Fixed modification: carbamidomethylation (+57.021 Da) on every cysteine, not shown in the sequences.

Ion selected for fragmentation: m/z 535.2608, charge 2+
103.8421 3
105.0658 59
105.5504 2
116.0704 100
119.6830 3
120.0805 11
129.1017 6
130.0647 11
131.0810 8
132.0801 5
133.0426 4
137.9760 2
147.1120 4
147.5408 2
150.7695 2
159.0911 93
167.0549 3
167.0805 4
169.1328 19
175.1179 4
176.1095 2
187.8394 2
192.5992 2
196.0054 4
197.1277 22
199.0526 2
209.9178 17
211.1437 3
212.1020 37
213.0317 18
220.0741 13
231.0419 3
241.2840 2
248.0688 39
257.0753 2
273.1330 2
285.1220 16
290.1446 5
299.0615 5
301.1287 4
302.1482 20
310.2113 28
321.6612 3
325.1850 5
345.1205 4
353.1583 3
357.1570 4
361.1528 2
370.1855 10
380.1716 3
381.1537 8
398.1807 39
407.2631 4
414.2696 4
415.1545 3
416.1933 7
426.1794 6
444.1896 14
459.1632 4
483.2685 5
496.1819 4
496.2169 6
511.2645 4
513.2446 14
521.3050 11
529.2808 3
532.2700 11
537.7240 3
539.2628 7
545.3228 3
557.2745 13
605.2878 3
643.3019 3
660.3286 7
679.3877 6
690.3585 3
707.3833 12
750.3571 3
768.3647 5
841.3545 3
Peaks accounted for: 116.0704 -> y1 +P, 302.1482 -> y2 +W, 416.1933 -> y3 +N, 513.2446 -> y4 +P, 248.0688 -> b2 +SC, 345.1205 -> b3 +P, 444.1896 -> b4 +V, 557.2745 -> b5 +L, 768.3647 -> b7 +PN, 398.1807 -> y3-H2O, 496.2169 -> y4-NH3, 426.1794 -> b4-H2O, 539.2628 -> b5-H2O, 750.3571 -> b7-H2O, 220.0741 -> a2, 529.2808 -> a5, 169.1328 -> int(PV-CO), 197.1277 -> int(PV), 211.1437 -> int(LP), 212.1020 -> int(PN), 273.1330 -> int(NW-CO), 301.1287 -> int(NW), 310.2113 -> int(PVL), 325.1850 -> int(LPN), 357.1570 -> int(CPV), 407.2631 -> int(PVLP), 511.2645 -> int(LPNW), 521.3050 -> int(PVLPN), 707.3833 -> int(PVLPNW), 133.0426 -> immonium C(cam), 159.0911 -> immonium W
Best hit: SCPVLPNWP 99%
Mods: only the fixed ones
Formula: C49H72N12O13S
Monoisotopic mass: 1068.5063 Da
Share of listed intensity explained: 65%
Backbone bonds with an ion: 7 of 8
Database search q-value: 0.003
Observed mass: 1068.507 Da
Specificity: one end was not made by the enzyme
Residues the ladder does not order: S1-C2

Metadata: Taxon: Actinia fragacea. Recorded for this sample: extract: SDT buffer protein extract, trypsin digest. Digestion of the proteins employed trypsin. Source instrument: Q Exactive HF.